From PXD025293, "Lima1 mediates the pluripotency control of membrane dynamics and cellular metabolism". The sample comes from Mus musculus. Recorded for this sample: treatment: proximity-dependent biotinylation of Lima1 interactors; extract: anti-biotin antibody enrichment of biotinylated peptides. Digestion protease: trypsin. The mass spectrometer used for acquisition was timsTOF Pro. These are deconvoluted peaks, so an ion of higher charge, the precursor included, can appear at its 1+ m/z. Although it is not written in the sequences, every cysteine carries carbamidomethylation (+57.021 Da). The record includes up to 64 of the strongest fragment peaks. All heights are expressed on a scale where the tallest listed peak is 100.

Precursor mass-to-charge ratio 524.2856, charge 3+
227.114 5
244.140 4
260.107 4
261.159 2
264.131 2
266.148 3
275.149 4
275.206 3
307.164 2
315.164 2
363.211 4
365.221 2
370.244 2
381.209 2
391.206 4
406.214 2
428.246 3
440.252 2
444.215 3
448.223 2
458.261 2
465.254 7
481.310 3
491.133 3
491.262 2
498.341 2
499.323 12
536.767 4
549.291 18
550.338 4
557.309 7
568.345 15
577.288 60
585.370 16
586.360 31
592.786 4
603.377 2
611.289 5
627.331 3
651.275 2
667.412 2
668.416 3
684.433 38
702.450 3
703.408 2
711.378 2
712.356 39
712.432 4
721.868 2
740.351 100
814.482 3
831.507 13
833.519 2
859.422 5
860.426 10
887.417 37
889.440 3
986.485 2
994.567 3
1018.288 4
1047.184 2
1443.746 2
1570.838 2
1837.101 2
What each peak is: y2 +KK (275.206) | y5 +S(-h2o)QL (585.370) | y6 +V (684.433) | y7 +F (831.507) | y8 +Y (994.567) | b2 +SR (244.140) | b3 +F (391.206) | b4 +W (577.288) | b5 +Y (740.351) | b6 +F (887.417) | b6++ (444.215) | b7 +V (986.485) | y4-H2O (498.341) | y4-NH3 (499.323) | y5-NH3 (568.345) | y6-NH3 (667.412) | y7-NH3 (814.482) | b2-NH3 (227.114) | a3 (363.211) | a4 (549.291) | a5 (712.356) | a6 (859.422) | int QLK (370.244)
Proposed peptide: SRFWYFVS(-h2o)QLKK - strong, 85%
Molecular formula: C78H111N19O16; Mass error: -6.8 ppm; From protein: Large ribosomal subunit protein eL20 (Rpl18a, P62717); Protein positions: 42-53; Protein's organism: Mus musculus; Order taken from the database: S1-R2, S8-L10